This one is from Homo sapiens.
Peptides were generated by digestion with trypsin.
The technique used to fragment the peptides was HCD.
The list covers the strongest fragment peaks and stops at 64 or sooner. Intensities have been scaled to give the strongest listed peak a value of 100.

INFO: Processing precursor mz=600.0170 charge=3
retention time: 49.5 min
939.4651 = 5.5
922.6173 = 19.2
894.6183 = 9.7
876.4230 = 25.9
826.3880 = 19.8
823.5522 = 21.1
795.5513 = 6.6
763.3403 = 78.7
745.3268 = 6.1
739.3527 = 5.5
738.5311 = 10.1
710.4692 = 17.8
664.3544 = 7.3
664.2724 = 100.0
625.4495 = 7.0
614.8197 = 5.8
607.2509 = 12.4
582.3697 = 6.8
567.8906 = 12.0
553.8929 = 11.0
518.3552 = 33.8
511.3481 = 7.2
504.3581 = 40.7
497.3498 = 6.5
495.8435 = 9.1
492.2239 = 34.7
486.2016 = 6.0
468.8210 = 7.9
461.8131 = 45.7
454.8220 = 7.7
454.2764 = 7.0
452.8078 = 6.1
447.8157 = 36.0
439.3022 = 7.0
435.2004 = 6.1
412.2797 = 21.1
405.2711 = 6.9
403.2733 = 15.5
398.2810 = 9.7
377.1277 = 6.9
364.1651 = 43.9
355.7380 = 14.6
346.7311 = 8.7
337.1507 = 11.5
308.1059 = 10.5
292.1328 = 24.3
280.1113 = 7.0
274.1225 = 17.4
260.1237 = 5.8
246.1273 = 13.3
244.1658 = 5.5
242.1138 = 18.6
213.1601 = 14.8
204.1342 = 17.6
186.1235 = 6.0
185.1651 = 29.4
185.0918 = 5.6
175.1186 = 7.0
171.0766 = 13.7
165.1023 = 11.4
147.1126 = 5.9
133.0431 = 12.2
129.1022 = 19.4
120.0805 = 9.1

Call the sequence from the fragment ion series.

The precursor ion (m/z 600.0170, charge 3+) has a neutral mass of 1797.029 Da.

y-ion ladder, read starting at the C-terminus, from H2O plus a proton (19.018):
y1 147.1126: +128.0948 = K
y2 204.1342: +57.0216 = G
y3 364.1651: +160.0309 = C(+57.02)
y4 435.2004: +71.0353 = A
y5 492.2239: +57.0235 = G
y6 607.2509: +115.0270 = D
y7 664.2724: +57.0215 = G
y8 763.3403: +99.0679 = V
y9 876.4230: +113.0827 = L/I
Step from the last y ion to MH+: 921.61 = an unassigned stretch

Take a proton (1.007) as the start and read the b series from the N-terminus:
b2 185.0918: +184.0845 = a gap that could be P + S
b4 454.2764: +269.1846 = a gap that could be L/I + R
b5 582.3697: +128.0933 = K
b6 710.4692: +128.0995 = K
b7 823.5522: +113.0830 = L/I
b8 922.6173: +99.0651 = V

Together the steps give <184.0845><269.1846>KKLVLVGDGAC(+57.02)GK, with each open stretch written as its mass. Leu and Ile weigh the same, so both are written L.

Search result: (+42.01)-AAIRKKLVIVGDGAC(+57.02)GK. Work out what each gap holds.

184.0845 Da is (+42.01)-AA, whose residues add up to 184.085.
269.1846 Da is IR, whose residues add up to 269.185.
Calculated mass 1797.029 Da; observed 1797.029 Da.

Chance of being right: 99%
Peak identities: 147.11 is y1, 204.13 is y2, 364.17 is y3, 435.20 is y4, 492.22 is y5, 607.25 is y6, 664.27 is y7, 763.34 is y8, 876.42 is y9, 185.09 is b2, 454.28 is b4, 582.37 is b5, 710.47 is b6, 355.74 is b6++, 823.55 is b7, 412.28 is b7++, 922.62 is b8, 461.81 is b8++, 518.36 is b9++, 567.89 is b10++, 129.10 is y1-H2O, 186.12 is y2-H2O, 745.33 is y8-H2O, 346.73 is b6-H2O++, 403.27 is b7-H2O++, 452.81 is b8-H2O++, 795.55 is a7, 894.62 is a8, 185.17 is int. LV-CO, 213.16 is int. LV, 133.04 is immonium C(cam)